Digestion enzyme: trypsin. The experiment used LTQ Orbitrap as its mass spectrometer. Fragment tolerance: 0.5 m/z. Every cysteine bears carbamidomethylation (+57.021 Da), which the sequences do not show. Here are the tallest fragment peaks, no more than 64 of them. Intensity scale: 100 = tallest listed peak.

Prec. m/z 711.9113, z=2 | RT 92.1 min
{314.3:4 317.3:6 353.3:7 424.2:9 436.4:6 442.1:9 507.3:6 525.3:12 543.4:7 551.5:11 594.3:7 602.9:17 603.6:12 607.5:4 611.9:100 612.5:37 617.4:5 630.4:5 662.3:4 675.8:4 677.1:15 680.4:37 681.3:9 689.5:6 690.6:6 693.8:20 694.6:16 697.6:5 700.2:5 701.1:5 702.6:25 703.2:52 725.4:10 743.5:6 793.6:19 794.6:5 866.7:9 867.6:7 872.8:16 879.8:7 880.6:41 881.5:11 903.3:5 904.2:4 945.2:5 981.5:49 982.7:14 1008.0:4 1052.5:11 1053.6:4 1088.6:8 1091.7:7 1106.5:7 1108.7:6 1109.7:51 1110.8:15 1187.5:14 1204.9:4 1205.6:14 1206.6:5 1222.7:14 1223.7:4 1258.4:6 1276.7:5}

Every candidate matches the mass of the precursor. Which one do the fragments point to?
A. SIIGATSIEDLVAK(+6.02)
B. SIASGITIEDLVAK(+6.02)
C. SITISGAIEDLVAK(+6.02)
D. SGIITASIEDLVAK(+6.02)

A
A count of matched b and y ions gives 16 for A, 10 for B, 9 for C and 10 for D.

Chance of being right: 0.99
Assigned peaks: y4 (436.4) | y5 (551.5) | y6 (680.4) | y7 (793.6) | y8 (880.6) | y9 (981.5) | y10 (1052.5) | y11 (1109.7) | y12 (1222.7) | y12^2 (611.9) | b3 (314.3) | b5 (442.1) | b6 (543.4) | b7 (630.4) | b8 (743.5) | b9 (872.8) | y6-H2O (662.3) | y11-H2O (1091.7) | y12-H2O (1204.9) | y12-H2O^2 (602.9) | b4-H2O (353.3) | b5-H2O (424.2) | b6-H2O (525.3) | b8-H2O (725.4) | precursor-H2O^2 (703.2) | y6 M+1 (681.3) | y7 M+1 (794.6) | y8 M+1 (881.5) | y9 M+1 (982.7) | y10 M+1 (1053.6) | y11 M+1 (1110.8) | y12 M+1 (1223.7)